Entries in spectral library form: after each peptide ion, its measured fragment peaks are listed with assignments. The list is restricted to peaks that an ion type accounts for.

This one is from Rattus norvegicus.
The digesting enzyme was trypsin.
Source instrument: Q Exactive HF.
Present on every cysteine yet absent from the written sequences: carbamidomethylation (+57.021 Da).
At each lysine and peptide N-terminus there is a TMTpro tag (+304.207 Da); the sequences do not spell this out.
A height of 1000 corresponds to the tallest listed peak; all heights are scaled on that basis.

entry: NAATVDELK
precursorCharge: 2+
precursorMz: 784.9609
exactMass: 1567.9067
mz: [305.214, 391.262, 419.257, 451.320, 462.299, 490.294, 533.336, 561.331, 564.404, 644.368, 662.379, 675.436, 693.446, 733.452, 743.437, 761.447, 775.955, 808.473, 876.474, 907.542, 977.521, 1005.517, 1008.589, 1079.626, 1118.600, 1150.664, 1568.912]
rel: [55, 17, 106, 154, 26, 89, 21, 110, 82, 16, 107, 23, 123, 15, 30, 80, 44, 123, 197, 65, 20, 167, 83, 62, 112, 77, 1000]
assignment: ["intact tag", "a1", "b1", "y1", "a2", "b2", "a3", "b3", "y2", "b4-H2O", "b4", "y3-H2O", "y3", "a5", "b5-H2O", "b5", "prec-H2O^2", "y4", "b6", "y5", "a7", "b7", "y6", "y7", "b8", "y8", "prec"]
Probability correct: 0.99

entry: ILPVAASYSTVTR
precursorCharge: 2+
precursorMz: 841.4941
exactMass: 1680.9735
mz: [136.076, 175.119, 259.140, 268.165, 305.214, 339.201, 390.303, 418.298, 503.387, 531.382, 563.315, 726.375, 727.504, 798.540, 813.405, 869.577, 884.447, 938.600, 955.484, 956.614, 1054.553, 1133.597, 1134.581, 1151.605, 1246.682, 1264.690, 1681.980]
rel: [30, 72, 15, 11, 77, 11, 105, 295, 18, 200, 12, 15, 43, 54, 34, 24, 36, 19, 63, 10, 26, 19, 12, 522, 14, 299, 1000]
assignment: ["Imm-Y", "y1", "y2-NH3", "internal-PVA", "intact tag", "internal-PVAA", "a1", "b1", "a2", "b2", "y5", "y6", "b4", "b5", "y7", "b6", "y8", "b7-H2O", "y9", "b7", "y10", "y11-H2O", "y11-NH3", "y11", "y12-H2O", "y12", "prec"]
Probability correct: 0.99

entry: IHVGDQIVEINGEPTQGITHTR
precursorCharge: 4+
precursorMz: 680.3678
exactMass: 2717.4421
mz: [110.071, 171.113, 172.071, 175.119, 181.097, 199.108, 228.134, 229.118, 276.167, 301.114, 305.214, 309.156, 327.167, 413.225, 414.199, 418.298, 514.273, 527.362, 555.357, 627.357, 654.426, 684.379, 711.446, 795.409, 812.437, 826.474, 895.474, 913.484, 926.537, 954.532, 992.527, 993.515, 1010.537, 1039.622, 1067.617, 1138.690, 1139.583, 1166.685, 1196.601, 1267.733, 1278.703, 1295.728, 1310.646, 1380.816, 1408.812, 1522.854, 1579.875, 1691.893, 1708.917]
rel: [127, 73, 42, 46, 27, 48, 29, 37, 47, 53, 33, 33, 28, 47, 27, 111, 178, 35, 270, 61, 92, 410, 43, 141, 287, 277, 29, 269, 157, 873, 73, 78, 958, 318, 791, 59, 27, 508, 69, 55, 42, 1000, 66, 27, 142, 54, 169, 34, 54]
assignment: ["Imm-H", "internal-GI", "internal-NG", "y1", "internal-PT-H2O", "internal-PT", "internal-IN", "internal-VE", "y2", "internal-GDQ", "intact tag", "internal-PTQ-H2O", "internal-PTQ", "y3", "internal-GDQI", "b1", "y4", "a2", "b2", "y5", "b3", "y6", "b4", "y7-NH3", "y7", "b5", "y8-H2O", "y8", "a6", "b6", "y9-H2O", "y9-NH3", "y9", "a7", "b7", "a8", "y10", "b8", "y11", "a9", "b9-NH3", "b9", "y12", "a10", "b10", "b11", "b12", "b13-NH3", "b13"]
Probability correct: 0.99